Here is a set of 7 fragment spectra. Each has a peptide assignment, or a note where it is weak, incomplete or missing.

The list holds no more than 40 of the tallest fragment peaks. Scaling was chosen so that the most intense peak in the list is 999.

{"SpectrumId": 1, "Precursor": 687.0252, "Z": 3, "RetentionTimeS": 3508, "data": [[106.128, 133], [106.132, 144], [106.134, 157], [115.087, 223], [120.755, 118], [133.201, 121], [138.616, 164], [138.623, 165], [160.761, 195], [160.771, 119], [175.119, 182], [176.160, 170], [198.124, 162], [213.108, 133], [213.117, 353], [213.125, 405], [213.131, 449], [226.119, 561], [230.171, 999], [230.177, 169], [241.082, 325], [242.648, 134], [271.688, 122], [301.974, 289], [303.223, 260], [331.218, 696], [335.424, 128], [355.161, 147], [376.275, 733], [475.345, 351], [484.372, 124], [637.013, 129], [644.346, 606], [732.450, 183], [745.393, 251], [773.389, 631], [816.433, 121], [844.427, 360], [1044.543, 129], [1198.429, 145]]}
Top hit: [TMT6plex]-TPSEEAPQEEEQVK[TMT6plex] (prob. 95%)
Modifications: a TMT 6/10/11-plex tag on the N-terminus and a TMT 6/10/11-plex tag on K14 | Cleavages seen: 7 of 13 | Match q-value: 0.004
What each peak is: intact tag at 230.171; y1 at 376.275; b1 at 331.218; b5 at 773.389; b4 at 644.346; b6 at 844.427; y2 at 475.345; a1 at 303.223; a5 at 745.393; y4 at 732.450; internal PQE at 355.161; a6 at 816.433

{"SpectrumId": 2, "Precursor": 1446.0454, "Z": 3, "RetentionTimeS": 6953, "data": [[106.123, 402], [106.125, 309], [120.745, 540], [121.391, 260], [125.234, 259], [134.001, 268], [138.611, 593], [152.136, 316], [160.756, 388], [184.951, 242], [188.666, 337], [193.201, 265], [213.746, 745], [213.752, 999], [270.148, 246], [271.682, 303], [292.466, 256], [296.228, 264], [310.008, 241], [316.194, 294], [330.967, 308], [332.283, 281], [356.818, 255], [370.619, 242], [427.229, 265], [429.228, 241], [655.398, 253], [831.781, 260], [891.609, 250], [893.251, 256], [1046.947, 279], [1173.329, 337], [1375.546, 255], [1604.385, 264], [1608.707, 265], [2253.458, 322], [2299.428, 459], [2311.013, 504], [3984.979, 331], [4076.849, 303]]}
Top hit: unknown

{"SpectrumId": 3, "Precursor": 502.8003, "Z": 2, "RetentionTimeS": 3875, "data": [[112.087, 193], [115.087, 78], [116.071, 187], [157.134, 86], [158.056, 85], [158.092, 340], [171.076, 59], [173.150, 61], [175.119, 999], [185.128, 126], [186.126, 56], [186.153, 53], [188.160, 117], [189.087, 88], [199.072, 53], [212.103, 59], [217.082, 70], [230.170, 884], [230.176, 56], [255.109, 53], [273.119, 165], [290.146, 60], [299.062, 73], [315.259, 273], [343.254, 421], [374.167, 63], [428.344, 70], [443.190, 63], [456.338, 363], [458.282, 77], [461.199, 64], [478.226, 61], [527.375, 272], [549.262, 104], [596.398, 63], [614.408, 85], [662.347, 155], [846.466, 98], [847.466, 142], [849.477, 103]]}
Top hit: [TMT6plex]-LLASTDR (prob. 90%)
Modifications: a TMT 6/10/11-plex tag on the N-terminus | Cleavages seen: 6 of 6 | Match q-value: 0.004 | Organism: Drosophila melanogaster
What each peak is: y1 at 175.119; intact tag at 230.170; b1 at 343.254; b2 at 456.338; y1-NH3 at 158.092; a1 at 315.259; b3 at 527.375; imm R-NH3 at 112.087; y2-NH3 at 273.119; y6 at 662.347; internal LA at 185.128; y5 at 549.262; internal ST at 189.087; internal LA-CO at 157.134; b4 at 614.408; internal TD at 217.082; a2 at 428.344; y4-NH3 at 461.199; y3-NH3 at 374.167; b4-H2O at 596.398; y4 at 478.226; y2 at 290.146; internal ST-H2O at 171.076; internal TD-H2O at 199.072

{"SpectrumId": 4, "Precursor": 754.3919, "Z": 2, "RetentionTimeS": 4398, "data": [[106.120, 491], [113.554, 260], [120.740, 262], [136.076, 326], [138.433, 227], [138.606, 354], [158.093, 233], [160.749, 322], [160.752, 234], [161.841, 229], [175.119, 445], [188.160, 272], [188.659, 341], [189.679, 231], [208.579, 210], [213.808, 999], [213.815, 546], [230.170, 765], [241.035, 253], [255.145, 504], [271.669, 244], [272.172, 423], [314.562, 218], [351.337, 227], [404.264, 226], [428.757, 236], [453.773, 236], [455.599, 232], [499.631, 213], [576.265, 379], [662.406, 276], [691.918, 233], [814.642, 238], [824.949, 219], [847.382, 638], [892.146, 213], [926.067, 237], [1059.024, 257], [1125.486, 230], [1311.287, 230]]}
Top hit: [TMT6plex]-C[Carbamidomethyl]GEVGDIYIPR (prob. 75%); or another sequence or form (prob. 25%)
What each peak is: intact tag at 230.170; b6 at 847.382; y2-NH3 at 255.145; y1 at 175.119; y2 at 272.172; b3 at 576.265; imm Y at 136.076; y1-NH3 at 158.093

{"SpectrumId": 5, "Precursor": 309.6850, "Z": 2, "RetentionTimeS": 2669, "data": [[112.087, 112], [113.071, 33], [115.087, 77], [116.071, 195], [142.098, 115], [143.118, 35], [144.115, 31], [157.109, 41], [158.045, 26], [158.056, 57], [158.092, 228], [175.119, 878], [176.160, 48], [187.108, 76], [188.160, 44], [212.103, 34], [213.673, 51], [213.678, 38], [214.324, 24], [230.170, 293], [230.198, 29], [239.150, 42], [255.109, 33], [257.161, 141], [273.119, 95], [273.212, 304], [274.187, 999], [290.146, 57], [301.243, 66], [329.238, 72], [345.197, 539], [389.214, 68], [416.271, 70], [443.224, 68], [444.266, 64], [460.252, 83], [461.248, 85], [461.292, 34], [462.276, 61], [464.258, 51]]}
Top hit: no peptide assigned

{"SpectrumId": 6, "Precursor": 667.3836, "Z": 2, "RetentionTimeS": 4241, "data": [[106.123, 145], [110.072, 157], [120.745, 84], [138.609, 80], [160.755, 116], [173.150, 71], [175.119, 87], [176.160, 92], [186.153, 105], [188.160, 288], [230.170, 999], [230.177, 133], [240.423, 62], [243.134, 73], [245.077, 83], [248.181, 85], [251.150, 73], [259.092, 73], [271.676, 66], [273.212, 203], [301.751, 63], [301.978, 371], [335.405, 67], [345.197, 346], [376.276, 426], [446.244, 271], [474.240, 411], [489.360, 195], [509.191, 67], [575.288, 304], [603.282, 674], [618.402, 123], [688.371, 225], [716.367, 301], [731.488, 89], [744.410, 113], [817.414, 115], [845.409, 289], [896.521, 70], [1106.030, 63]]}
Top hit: [TMT6plex]-DEELELK[TMT6plex] (prob. 95%)
Modifications: a TMT 6/10/11-plex tag on the N-terminus and a TMT 6/10/11-plex tag on K7 | Cleavages seen: 6 of 6 | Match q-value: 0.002 | Organism: Drosophila melanogaster
What each peak is: intact tag at 230.170; b3 at 603.282; y1 at 376.276; b2 at 474.240; b1 at 345.197; a3 at 575.288; b4 at 716.367; b5 at 845.409; a2 at 446.244; a4 at 688.371; y2 at 489.360; y3 at 618.402; a5 at 817.414; y4 at 731.488; internal EE at 259.092; internal EL at 243.134

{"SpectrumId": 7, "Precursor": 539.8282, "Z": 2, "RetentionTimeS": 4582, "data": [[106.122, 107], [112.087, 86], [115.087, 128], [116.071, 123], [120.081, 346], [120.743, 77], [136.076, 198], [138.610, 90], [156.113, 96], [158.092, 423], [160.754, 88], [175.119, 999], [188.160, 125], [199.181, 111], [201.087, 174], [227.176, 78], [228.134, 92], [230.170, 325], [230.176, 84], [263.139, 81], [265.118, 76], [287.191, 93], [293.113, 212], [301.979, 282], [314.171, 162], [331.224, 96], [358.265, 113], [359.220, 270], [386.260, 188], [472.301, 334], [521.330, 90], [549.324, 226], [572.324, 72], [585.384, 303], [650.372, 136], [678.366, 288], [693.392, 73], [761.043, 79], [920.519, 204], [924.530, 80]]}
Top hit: [TMT6plex]-GVYEILR (prob. 70%); or another sequence or form (prob. 30%)
What each peak is: y1 at 175.119; y1-NH3 at 158.092; intact tag at 230.170; b4 at 678.366; b3 at 549.324; imm Y at 136.076; b2 at 386.260; a4 at 650.372; a2 at 358.265; b1 at 287.191; a3 at 521.330; imm R-NH3 at 112.087; y5 at 693.392

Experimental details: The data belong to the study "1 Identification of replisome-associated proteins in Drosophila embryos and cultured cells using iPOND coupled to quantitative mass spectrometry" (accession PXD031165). Organism(s): Drosophila melanogaster. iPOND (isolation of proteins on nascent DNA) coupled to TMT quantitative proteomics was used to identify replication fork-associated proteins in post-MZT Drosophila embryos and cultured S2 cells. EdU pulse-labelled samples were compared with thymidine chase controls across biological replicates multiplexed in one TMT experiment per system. Conditions of this sample: material: whole embryos; time: 3-5 h after egg laying (post-MZT); extract: iPOND streptavidin pull-down of EdU-labelled nascent chromatin; multiplexed conditions: EdU pulse and thymidine chase replicates. The protein sample was treated with trypsin for digestion. Fragmentation mode: HCD.